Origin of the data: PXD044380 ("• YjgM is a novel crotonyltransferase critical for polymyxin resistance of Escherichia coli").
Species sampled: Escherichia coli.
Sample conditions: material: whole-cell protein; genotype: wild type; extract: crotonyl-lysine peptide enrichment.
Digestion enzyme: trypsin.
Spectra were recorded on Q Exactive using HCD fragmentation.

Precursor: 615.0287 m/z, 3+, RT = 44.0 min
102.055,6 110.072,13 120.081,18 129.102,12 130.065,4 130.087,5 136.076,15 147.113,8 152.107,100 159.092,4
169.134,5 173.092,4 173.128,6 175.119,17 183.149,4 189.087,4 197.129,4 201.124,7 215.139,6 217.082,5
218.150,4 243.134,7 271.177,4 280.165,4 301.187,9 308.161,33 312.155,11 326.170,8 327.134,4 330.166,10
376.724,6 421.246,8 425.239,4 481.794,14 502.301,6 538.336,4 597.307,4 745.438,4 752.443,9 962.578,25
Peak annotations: 147.113 is y1, 218.150 is y2, 502.301 is y5, 752.443 is y7, 376.724 is y7++, 962.578 is y9, 481.794 is y9++, 538.336 is y10++, 326.170 is b2, 129.102 is y1-H2O, 130.087 is y1-NH3, 201.124 is y2-NH3, 308.161 is b2-H2O, 421.246 is b3-H2O, 102.055 is a1, 312.155 is internal-LES-H2O, 330.166 is internal-LES, 110.072 is imm. H
Putative IDs:
1) EK(+68.03)LESLLPLHLGQVAK [90%]
Modifications: crotonylation on K2
Matched intensity: 45%
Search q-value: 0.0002
Source protein: Siroheme synthase (cysG, P0AEA9)
Protein positions: 141-156
Species: Escherichia coli
Measured neutral mass: 1842.064 Da
Order not shown by the fragments: E1-K2, L3-L6, P8-L9, H10-L11, G12-V14